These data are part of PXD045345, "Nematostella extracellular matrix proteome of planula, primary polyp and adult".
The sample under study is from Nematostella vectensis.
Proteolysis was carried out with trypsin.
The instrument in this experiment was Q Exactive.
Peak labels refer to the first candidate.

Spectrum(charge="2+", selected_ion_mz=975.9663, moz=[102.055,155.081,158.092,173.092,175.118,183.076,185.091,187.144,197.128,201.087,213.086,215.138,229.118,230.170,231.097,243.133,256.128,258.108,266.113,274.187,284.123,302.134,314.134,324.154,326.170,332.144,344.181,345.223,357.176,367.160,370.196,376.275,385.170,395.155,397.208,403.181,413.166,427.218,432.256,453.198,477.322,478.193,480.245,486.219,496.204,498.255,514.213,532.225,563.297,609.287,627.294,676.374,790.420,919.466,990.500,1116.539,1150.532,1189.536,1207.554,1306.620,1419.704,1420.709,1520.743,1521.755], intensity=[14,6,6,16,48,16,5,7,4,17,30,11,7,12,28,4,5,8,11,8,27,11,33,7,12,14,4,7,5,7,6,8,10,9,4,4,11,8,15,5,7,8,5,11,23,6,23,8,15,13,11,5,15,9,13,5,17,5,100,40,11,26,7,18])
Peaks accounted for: a1 at 102.055, y1-NH3 at 158.092, a2 at 173.092, y1 at 175.118, b2-H2O at 183.076, int(TL-CO) at 187.144, int(TL-H2O) at 197.128, b2 at 201.087, int(TE-H2O) at 213.086, int(TL) at 215.138, int(TE) at 231.097, y2 at 274.187, b3-H2O at 284.123, b3 at 302.134, int(TET-H2O) at 314.134, int(ETL-H2O) at 326.170, int(TET) at 332.144, int(ETL) at 344.181, y3 at 345.223, int(ENL) at 357.176, int(ATET) at 403.181, b4-H2O at 413.166, y4 at 432.256, b5-H2O at 514.213, b5 at 532.225, y5 at 563.297, b6-H2O at 627.294, y6 at 676.374, y7 at 790.420, y8 at 919.466, y9 at 990.500, y10 at 1150.532, y11-H2O at 1189.536, y11 at 1207.554, y12 at 1306.620, y13 at 1419.704, y14 at 1520.743
Hits:
- EATETLVGC[+57.0215]AENLMSAVR, probability 0.99
Modified residues: carbamidomethylation on C9
Formula: C79H135N23O30S2
Share of listed intensity explained: 72%
Bonds covered: 16 of 17
From protein: Vinculin (NEMVEDRAFT_v1g245872, A7SKI3)
Position in protein: 856-873
Stretches of unproven order: E1-A2